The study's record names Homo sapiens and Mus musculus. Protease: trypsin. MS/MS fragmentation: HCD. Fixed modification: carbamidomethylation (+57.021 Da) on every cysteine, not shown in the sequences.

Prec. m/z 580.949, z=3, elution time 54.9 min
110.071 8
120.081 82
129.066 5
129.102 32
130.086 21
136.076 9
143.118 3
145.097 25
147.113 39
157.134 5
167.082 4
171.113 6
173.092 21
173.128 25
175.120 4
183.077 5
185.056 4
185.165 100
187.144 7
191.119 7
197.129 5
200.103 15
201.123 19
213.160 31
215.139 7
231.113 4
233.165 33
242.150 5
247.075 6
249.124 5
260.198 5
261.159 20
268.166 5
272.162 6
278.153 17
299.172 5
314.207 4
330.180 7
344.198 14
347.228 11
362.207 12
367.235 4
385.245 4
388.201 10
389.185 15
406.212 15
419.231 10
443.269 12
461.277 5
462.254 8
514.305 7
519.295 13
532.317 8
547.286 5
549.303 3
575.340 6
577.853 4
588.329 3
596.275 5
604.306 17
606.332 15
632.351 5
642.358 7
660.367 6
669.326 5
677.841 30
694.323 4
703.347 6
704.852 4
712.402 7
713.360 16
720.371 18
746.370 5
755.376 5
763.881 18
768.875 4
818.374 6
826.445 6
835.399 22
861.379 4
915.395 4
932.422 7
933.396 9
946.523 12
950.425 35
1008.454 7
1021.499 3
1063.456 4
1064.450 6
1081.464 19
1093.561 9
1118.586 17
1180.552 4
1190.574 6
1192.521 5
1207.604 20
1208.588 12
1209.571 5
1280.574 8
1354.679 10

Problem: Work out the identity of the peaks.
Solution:
120.081,Imm-F
129.102,y1-H2O
130.086,y1-NH3
143.118,VA-CO internal
147.113,y1
171.113,VA internal
173.128,TV-CO internal
200.103,AQ internal
201.123,TV internal
231.113,FT-H2O internal
233.165,a2
242.150,IQ internal
247.075,MD internal
249.124,FT internal
261.159,b2
272.162,TVA internal
278.153,y2
299.172,VAQ internal
344.198,b3-H2O
362.207,b3
388.201,y3-H2O
389.185,y3-NH3
406.212,y3
419.231,FTVA internal
443.269,b4-H2O
461.277,b4
514.305,b5-H2O
519.295,y4
532.317,b5
606.332,y5
642.358,b6-H2O
660.367,b6
703.347,y6-NH3
720.371,y6
818.374,y7-NH3
835.399,y7
932.422,y8-H2O
933.396,y8-NH3
950.425,y8
1063.456,y9-H2O
1064.450,y9-NH3
1081.464,y9
1280.574,y11

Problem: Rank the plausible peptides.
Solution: IFTVAQMDDNSIQMK, 99%

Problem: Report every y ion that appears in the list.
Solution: y1, y2, y3, y4, y5, y6, y7, y8, y9 and y11.